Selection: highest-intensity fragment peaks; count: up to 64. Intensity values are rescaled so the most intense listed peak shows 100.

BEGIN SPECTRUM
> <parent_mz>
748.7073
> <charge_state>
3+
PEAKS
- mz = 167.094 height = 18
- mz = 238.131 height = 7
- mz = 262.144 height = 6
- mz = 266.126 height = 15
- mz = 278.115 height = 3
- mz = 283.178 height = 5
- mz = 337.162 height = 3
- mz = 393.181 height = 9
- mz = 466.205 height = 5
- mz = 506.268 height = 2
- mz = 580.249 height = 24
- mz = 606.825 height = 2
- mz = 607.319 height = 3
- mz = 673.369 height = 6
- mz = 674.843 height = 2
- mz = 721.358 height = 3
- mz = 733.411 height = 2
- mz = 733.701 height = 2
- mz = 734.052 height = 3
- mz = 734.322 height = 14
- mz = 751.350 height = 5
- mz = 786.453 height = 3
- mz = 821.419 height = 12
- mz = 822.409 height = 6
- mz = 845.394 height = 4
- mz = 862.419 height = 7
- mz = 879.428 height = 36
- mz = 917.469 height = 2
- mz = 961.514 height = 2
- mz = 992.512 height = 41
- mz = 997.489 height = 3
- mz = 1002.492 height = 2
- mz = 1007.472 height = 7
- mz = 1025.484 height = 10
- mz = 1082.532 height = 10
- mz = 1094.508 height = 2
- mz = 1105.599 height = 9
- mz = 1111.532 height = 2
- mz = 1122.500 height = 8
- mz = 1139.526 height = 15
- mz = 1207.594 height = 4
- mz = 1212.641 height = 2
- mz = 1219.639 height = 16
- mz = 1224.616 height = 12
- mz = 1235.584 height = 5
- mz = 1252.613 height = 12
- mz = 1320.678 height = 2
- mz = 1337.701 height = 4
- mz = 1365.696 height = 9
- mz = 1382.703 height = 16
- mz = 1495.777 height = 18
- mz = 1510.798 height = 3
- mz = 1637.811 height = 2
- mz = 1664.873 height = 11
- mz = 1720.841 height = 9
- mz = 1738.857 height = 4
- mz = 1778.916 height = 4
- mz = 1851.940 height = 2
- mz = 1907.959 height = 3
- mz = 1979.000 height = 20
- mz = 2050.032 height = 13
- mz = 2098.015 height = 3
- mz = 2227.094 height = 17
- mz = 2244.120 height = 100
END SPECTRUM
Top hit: [Carbamidomethyl]-HAAENPGKYNILGTNTIMDK
Posterior probability: 0.55
Not ruled out: H[Carbamidomethyl]AAENPGKYNILGTNTIMDK, probability 0.30; something else, probability 0.15
The fragments leave the site open.
Species: Homo sapiens
Ions assigned (first sequence):
- 167.094: a1
- 238.131: a2
- 262.144: y2
- 266.126: b2
- 278.115: internal-YN
- 283.178: internal-PGK
- 337.162: b3
- 393.181: y3
- 466.205: b4
- 506.268: y4
- 580.249: b5
- 607.319: y5
- 673.369: internal-PGKYNI
- 674.843: b12-NH3++
- 721.358: y6
- 734.322: b7
- 822.409: y7
- 845.394: b8-NH3
- 862.419: b8
- 879.428: y8
- 917.469: b17-H2O++
- 992.512: y9
- 997.489: a9
- 1007.472: b9-H2O
- 1025.484: b9
- 1105.599: y10
- 1111.532: a10
- 1122.500: b10-NH3
- 1139.526: b10
- 1219.639: y11
- 1224.616: a11
- 1235.584: b11-NH3
- 1252.613: b11
- 1337.701: a12
- 1365.696: b12
- 1382.703: y12
- 1510.798: y13
- 1637.811: b15
- 1664.873: y15
- 1720.841: b16-H2O
- 1738.857: b16
- 1778.916: y16
- 1851.940: b17
- 1907.959: y17
- 1979.000: y18
- 2050.032: y19
- 2098.015: b19
- 2244.120: precursor

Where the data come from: The biological material was derived from Homo sapiens. Proteins were proteolysed with trypsin. Instrument: Orbitrap Exploris 480. Fragment m/z values are singly charged equivalents where a charge could be assigned, and as recorded otherwise.